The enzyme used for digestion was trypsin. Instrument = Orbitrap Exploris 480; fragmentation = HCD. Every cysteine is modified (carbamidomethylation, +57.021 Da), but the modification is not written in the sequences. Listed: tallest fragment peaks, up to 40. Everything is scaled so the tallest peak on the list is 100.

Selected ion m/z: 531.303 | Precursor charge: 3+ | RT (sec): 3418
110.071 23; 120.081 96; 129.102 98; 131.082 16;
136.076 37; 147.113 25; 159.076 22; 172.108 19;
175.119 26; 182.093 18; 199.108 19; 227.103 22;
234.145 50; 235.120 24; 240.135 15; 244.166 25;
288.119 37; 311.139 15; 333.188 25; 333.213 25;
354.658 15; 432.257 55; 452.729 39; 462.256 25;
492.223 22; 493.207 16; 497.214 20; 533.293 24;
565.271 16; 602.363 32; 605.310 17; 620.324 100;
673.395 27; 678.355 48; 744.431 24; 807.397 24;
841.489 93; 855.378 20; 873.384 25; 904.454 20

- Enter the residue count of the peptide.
  15 residues in total.

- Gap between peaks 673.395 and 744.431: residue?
  The distance between the peaks is 71.036, which fits the residue mass of alanine (A), 71.037.

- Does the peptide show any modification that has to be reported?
  None.

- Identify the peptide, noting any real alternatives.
    QAFYLKPAAAVVSAR - almost certain

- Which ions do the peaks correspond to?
  175.119: y1
333.188: y3
432.257: y4
602.363: y6
673.395: y7
744.431: y8
841.489: y9
182.093: b2-H2O
492.223: b4-H2O
493.207: b4-NH3
605.310: b5-H2O
172.108: a2
240.135: int. PAA
120.081: immonium F
136.076: immonium Y
Likely also present: GATPHFDFVSAEVSK (3+), giving y1 147.113, y2 234.145, y3 333.213, y4 462.256, y5 533.293, y6 620.324, b8 873.384